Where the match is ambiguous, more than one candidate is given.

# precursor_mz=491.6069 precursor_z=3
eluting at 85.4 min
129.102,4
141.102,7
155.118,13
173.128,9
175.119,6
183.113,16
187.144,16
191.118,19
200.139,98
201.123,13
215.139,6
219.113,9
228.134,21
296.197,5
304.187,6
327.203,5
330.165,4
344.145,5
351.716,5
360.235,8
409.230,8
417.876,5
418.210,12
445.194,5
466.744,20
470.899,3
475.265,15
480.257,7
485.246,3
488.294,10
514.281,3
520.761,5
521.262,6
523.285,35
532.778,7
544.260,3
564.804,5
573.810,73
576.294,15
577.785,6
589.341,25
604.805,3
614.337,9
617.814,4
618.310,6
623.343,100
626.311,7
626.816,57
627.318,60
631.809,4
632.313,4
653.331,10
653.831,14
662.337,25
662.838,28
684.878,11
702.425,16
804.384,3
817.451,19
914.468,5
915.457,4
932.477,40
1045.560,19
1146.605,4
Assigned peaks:
- 360.235: y3
- 488.294: y4
- 589.341: y5
- 702.425: y6
- 351.716: y6²⁺
- 817.451: y7
- 409.230: y7²⁺
- 932.477: y8
- 466.744: y8²⁺
- 1045.560: y9
- 523.285: y9²⁺
- 1146.605: y10
- 573.810: y10²⁺
- 623.343: y11²⁺
- 228.134: b2
- 327.203: b3
- 129.102: y1-H2O
- 914.468: y8-H2O
- 915.457: y8-NH3
- 514.281: y9-H2O²⁺
- 564.804: y10-H2O²⁺
- 614.337: y11-H2O²⁺
- 200.139: a2
- 173.128: VT-CO internal
- 183.113: VT-H2O internal
- 187.144: TL-CO internal
- 201.123: VT internal
- 215.139: TL internal
- 330.165: TLD internal
- 344.145: LDD internal
- 445.194: TLDD internal
Proposed peptide: NIVTLDDLTQGRK (confidence 0.99)
Elemental formula: C62H109N19O22
Monoisotopic mass: 1471.7995 Da
Precursor mass error: -0.4 ppm
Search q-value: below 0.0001
Stretches of unproven order: N1-I2, G11-K13

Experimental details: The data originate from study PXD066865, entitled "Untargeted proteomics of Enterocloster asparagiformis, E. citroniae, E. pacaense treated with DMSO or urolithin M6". Sample conditions: material: cell lysate; treatment: vehicle (DMSO); time: 4 h. Cleavage enzyme: trypsin. Spectra from Orbitrap Fusion.